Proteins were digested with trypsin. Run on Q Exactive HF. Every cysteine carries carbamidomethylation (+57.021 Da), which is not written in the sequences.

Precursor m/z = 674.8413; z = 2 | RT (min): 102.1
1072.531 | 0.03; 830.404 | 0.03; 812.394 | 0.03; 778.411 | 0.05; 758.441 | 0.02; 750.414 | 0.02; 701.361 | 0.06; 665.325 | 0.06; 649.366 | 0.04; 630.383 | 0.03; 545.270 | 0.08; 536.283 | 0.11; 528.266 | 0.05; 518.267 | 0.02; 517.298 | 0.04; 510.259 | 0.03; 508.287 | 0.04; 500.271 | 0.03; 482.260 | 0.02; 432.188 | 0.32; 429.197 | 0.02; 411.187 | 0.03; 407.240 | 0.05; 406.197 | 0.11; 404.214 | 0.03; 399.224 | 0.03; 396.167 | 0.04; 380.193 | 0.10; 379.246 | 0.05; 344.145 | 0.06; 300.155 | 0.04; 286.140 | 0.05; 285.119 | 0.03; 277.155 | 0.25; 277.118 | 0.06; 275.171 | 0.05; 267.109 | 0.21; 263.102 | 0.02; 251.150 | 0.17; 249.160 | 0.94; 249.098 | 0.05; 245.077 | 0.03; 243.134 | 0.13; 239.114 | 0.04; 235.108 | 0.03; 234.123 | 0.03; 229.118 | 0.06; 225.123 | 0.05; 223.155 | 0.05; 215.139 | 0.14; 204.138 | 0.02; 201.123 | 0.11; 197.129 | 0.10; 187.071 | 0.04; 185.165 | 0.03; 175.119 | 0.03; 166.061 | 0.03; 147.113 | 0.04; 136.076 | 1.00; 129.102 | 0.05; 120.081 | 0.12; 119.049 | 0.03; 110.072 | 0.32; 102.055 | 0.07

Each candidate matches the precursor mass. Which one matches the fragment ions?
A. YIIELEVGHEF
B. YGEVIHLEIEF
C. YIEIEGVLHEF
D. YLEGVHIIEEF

The answer is C.

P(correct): 0.99
Labelled peaks: 102.055 = E immonium, 110.072 = H immonium, 120.081 = F immonium, 136.076 = Y immonium, 187.071 = internal-EG, 215.139 = internal-IE-CO, 223.155 = internal-LH-CO, 225.123 = internal-IE-H2O, 239.114 = internal-HE-CO, 243.134 = internal-IE, 249.098 = internal-HE-H2O, 249.160 = a2, 251.150 = internal-LH, 267.109 = internal-HE, 277.118 = y2-H2O, 277.155 = b2, 286.140 = internal-EGV, 300.155 = internal-IEG, 380.193 = internal-LHE, 399.224 = internal-IEGV, 406.197 = b3, 407.240 = internal-GVLH, 429.197 = internal-EIEG, 432.188 = y3, 545.270 = y4, 701.361 = y6, 812.394 = y7-H2O, 830.404 = y7, 1072.531 = y9